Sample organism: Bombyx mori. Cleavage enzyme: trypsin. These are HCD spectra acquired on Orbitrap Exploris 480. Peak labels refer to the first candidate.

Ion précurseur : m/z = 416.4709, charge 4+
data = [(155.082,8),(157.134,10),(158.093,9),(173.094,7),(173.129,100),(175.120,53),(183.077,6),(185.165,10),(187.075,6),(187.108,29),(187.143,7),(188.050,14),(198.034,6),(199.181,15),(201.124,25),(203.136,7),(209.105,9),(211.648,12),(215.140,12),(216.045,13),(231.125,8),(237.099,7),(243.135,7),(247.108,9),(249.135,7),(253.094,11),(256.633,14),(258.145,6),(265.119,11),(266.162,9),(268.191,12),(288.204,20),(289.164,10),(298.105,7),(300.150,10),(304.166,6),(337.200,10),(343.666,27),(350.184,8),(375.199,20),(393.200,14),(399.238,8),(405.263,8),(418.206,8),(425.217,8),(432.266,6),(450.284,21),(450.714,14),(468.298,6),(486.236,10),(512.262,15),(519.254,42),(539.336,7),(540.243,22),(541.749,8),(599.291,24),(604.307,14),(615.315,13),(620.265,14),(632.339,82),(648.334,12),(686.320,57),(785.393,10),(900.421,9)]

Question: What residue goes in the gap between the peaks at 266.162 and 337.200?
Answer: Difference 71.038, in line with alanine (A) (residue mass 71.037).

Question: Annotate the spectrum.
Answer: 175.120 -> y1 +R | 304.166 -> y2 +E | 375.199 -> y3 +A | 512.262 -> y4 +H | 256.633 -> y4²⁺ | 599.291 -> y5 +S | 300.150 -> y5²⁺ | 686.320 -> y6 +S | 343.666 -> y6²⁺ | 785.393 -> y7 +V | 393.200 -> y7²⁺ | 900.421 -> y8 +D | 450.714 -> y8²⁺ | 486.236 -> y9²⁺ +A | 350.184 -> y13⁴⁺ | 266.162 -> b2 +KH | 337.200 -> b3 +A | 450.284 -> b4 +L | 158.093 -> y1-NH3 | 541.749 -> y10-H2O²⁺ | 249.135 -> b2-NH3

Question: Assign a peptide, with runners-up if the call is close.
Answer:
1) KHALLEADVSSHAER - 99%